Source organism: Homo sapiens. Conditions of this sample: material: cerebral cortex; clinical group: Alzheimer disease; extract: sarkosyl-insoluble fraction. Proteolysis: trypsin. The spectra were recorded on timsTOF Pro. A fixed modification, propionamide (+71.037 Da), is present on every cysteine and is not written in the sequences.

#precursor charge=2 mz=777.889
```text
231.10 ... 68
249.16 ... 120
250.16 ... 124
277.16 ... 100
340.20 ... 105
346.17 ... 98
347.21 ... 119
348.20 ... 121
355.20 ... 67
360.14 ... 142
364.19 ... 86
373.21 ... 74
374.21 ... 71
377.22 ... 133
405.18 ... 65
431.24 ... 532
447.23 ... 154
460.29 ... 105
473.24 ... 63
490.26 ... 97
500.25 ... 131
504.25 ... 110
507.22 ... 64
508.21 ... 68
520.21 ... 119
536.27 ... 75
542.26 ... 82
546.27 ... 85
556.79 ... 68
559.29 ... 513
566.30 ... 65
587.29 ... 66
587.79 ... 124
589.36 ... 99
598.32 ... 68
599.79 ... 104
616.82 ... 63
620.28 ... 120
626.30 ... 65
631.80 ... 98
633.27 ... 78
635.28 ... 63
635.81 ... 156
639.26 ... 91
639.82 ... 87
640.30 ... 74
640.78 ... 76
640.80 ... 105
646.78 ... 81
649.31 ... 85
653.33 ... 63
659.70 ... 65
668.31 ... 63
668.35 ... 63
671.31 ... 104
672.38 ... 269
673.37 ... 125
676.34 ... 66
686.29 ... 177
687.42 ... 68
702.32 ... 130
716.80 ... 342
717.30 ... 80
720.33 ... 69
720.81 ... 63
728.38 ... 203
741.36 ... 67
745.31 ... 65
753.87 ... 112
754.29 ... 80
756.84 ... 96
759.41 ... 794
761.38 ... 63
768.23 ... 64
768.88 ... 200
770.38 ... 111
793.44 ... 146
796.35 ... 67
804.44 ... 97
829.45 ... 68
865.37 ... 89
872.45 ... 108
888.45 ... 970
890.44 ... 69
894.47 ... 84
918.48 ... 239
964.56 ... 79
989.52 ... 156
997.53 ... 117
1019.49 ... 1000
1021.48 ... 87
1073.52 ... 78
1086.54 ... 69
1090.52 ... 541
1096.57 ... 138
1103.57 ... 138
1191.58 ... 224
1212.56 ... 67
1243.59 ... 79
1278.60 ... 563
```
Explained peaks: {"374.21": "y4", "431.24": "y5", "559.29": "y6", "672.38": "y7", "759.41": "y8", "888.45": "y9", "1019.49": "y10", "1090.52": "y11", "1191.58": "y12", "1278.60": "y13", "639.82": "y13^2", "277.16": "b2", "364.19": "b3", "536.27": "b5", "796.35": "b7", "587.29": "y12-H2O^2", "346.17": "b3-H2O", "447.23": "b4-H2O", "649.31": "b6-H2O", "865.37": "b8-H2O", "249.16": "a2", "768.88": "prec-H2O^2"}
Assignment: LYSTAMESIQGGAAR
Assignment confidence: 99%
Modified residues: none | Formula: C65H107N19O23S | Calculated mass: 1553.7508 Da | Explained intensity: 47% | Taxon: Homo sapiens | Precursor neutral mass: 1553.763 Da | Peptide ends: one end was not made by the enzyme | Residues the ladder does not order: L1-Y2, G12-R15